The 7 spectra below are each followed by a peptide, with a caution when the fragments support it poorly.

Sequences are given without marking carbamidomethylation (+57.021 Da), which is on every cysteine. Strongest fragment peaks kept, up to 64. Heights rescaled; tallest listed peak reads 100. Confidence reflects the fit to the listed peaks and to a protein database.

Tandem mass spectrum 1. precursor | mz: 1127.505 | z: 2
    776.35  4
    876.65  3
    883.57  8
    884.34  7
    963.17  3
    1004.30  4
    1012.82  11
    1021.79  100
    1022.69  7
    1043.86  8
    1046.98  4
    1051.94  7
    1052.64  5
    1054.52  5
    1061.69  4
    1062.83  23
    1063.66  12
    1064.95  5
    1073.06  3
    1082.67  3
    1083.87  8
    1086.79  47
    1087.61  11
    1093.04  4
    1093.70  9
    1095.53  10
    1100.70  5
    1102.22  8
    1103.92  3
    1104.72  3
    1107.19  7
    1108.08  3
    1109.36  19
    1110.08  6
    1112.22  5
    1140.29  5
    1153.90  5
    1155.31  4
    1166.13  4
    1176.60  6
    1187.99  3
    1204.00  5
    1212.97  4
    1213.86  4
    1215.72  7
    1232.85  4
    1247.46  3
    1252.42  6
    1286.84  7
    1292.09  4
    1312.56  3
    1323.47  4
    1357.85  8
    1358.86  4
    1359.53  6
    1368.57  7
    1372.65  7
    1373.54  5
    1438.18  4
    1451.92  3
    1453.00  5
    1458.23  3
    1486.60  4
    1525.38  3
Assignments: 1021.79 y19²⁺ or b12-H2O, 1012.82 y19-H2O²⁺, 1357.85 y11, 1215.72 y9, 1286.84 y10, 1052.64 y8, 1358.86 y11 13C
Call: LVPGDSAGTVAAYYM(ox)SSDDYR
Conf.: 0.90
Intensity explained: 28%; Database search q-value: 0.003; Stretches of unproven order: L1-V10, Y14-R21

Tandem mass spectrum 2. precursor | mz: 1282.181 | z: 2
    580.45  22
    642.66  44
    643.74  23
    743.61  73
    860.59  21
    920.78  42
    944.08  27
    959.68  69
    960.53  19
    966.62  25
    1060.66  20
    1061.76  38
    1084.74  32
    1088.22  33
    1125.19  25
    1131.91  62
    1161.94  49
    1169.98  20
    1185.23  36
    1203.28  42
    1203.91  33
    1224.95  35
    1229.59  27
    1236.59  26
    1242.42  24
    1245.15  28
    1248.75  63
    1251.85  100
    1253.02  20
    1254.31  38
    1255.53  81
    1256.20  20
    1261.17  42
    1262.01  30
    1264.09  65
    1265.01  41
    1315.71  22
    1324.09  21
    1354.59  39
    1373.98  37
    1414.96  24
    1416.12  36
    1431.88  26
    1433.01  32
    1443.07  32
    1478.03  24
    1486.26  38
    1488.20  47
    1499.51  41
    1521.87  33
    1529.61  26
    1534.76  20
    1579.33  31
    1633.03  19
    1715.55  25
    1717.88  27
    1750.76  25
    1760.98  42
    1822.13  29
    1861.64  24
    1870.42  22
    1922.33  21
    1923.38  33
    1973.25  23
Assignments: 743.61 y7, 959.68 y9, 1131.91 y11, 642.66 y6, 1373.98 y13, 1433.01 b13, 1414.96 b13-H2O, 643.74 y6 13C, 1060.66 y10 or y19²⁺, 960.53 y9 13C
Call: IAASTIEYEVLLEATTDTPGTVLR
Conf.: 0.90
Intensity explained: 18%; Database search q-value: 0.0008; Stretches of unproven order: I1-L11, L12-E13, A14-T15, T16-D17, P19-R24

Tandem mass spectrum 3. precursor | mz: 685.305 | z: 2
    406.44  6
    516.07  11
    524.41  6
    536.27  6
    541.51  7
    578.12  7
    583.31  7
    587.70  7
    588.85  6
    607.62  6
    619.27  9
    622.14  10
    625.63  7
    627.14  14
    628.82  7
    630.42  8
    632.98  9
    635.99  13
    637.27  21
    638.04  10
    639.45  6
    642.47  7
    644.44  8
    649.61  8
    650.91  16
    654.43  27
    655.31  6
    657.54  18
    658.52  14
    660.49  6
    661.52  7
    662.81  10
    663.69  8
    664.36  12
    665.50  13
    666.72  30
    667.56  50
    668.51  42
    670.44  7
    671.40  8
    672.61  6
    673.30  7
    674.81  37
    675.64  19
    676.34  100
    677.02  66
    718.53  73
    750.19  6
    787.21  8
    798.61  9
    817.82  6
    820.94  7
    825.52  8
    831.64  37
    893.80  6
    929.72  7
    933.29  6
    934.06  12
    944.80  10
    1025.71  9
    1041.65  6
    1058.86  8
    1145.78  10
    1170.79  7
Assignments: 676.34 precursor-H2O²⁺, 798.61 y6, 787.21 b7, 583.31 y4, 1041.65 y8
Call: QAEENSQSWYK
Conf.: 0.90
Intensity explained: 14%; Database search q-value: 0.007; Stretches of unproven order: Q1-E3, E4-N5, S6-Q7, S8-K11

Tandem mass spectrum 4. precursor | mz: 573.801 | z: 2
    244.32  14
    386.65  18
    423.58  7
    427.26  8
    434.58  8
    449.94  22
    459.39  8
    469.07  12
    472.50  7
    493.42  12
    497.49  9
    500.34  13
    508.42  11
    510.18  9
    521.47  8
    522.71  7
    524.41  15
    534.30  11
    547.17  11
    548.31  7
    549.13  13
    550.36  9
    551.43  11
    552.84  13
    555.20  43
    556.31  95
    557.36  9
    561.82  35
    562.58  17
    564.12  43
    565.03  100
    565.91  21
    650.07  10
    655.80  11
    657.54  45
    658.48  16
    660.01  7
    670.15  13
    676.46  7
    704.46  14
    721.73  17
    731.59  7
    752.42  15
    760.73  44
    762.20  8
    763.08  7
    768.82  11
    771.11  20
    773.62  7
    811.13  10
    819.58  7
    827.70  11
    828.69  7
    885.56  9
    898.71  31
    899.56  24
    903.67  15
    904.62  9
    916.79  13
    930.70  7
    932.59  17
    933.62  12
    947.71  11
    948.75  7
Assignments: 565.03 precursor-H2O²⁺, 657.54 y5, 898.71 y8, 449.94 y8²⁺, 658.48 y5 13C, 903.67 b8, 244.32 y2, 493.42 y4-NH3, 827.70 y7, 904.62 b8 13C, 885.56 b8-H2O, 472.50 b5-H2O, 828.69 y7 13C
Call: FTAGLFEHPK
Conf.: 0.95
Intensity explained: 28%; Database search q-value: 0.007; Stretches of unproven order: F1-T2, G4-L5, F6-H8, P9-K10

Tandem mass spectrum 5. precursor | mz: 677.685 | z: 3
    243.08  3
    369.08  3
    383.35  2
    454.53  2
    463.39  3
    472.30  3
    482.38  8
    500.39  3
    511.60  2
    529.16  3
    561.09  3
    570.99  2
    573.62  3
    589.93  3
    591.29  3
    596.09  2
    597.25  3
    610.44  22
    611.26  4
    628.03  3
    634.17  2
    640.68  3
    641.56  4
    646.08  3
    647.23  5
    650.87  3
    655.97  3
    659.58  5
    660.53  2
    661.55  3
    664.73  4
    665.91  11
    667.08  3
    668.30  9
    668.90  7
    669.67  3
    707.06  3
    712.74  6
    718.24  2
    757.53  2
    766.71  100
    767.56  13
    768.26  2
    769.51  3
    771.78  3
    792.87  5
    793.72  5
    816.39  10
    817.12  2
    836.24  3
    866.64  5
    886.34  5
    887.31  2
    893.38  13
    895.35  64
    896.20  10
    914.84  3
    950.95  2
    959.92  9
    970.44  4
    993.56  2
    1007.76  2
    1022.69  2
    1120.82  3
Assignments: 766.71 y14²⁺, 895.35 y17²⁺, 816.39 y15²⁺, 668.30 y12²⁺, 959.92 y18²⁺, 866.64 y16²⁺, 500.39 b5, 243.08 b2
Call: IEGTVPVTDGTWHHVAGVR
Conf.: 0.90
Intensity explained: 47%; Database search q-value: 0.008; Stretches of unproven order: P6-V7, T8-R19

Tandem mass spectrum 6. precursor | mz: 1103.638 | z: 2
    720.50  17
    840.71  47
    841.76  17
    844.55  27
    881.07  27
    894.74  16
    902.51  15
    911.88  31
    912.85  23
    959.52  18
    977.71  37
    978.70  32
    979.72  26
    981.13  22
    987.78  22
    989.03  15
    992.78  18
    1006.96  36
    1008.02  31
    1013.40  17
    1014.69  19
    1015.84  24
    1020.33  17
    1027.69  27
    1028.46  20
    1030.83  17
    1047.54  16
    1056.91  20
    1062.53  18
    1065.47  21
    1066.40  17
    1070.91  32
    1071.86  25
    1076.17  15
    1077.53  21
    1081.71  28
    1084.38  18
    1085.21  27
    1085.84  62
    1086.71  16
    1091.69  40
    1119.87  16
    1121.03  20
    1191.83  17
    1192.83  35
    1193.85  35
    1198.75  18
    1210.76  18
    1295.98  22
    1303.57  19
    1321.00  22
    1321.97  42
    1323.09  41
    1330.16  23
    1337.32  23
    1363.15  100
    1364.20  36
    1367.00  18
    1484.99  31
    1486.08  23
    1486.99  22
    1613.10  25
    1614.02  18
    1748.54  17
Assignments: 1363.15 y13, 840.71 y8, 1364.20 y13 13C, 911.88 y9, 844.55 b9, 912.85 y9 13C, 1295.98 b13, 1367.00 b14, 841.76 y8 13C, 894.74 y9-NH3
Call: M(ox)VLVGAADAPLQIAPITLLAGR
Conf.: 0.60
Lower-ranked matches: something else 0.40

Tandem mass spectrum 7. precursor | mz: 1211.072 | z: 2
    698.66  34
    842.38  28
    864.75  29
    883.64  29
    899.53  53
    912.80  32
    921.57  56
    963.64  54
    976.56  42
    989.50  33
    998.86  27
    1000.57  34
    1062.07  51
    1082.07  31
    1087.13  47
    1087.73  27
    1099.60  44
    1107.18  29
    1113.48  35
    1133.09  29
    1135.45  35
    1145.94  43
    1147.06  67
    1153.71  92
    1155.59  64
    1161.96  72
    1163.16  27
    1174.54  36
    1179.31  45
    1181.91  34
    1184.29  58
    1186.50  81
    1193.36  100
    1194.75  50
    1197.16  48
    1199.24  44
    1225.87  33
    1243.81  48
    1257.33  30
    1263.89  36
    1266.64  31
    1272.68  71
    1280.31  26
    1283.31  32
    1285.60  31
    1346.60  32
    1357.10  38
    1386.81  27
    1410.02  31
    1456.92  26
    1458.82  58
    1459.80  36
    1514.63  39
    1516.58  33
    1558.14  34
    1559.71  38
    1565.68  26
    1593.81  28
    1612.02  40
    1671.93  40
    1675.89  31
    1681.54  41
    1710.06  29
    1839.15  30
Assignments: 1186.50 y11, 1458.82 y14, 963.64 b9, 899.53 y9, 1243.81 y12, 1459.80 y14 13C, 698.66 y6, 1000.57 y10, 864.75 b8, 842.38 y8
Call: TYGATAWLVNTGWTGGSYGVGM(ox)R
Conf.: 0.90
Intensity explained: 17%; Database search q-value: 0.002; Stretches of unproven order: T1-L8, N10-T11, G16-S17, Y18-R23

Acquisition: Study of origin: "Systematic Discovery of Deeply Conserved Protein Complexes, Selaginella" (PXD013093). The sample comes from Selaginella moellendorffii. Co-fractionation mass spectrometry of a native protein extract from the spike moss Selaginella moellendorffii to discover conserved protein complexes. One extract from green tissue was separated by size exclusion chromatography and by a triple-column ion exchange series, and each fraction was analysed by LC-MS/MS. enzyme=trypsin. The instrument in this experiment was Orbitrap Fusion Lumos. Expect fragment mass errors of up to 0.5 m/z.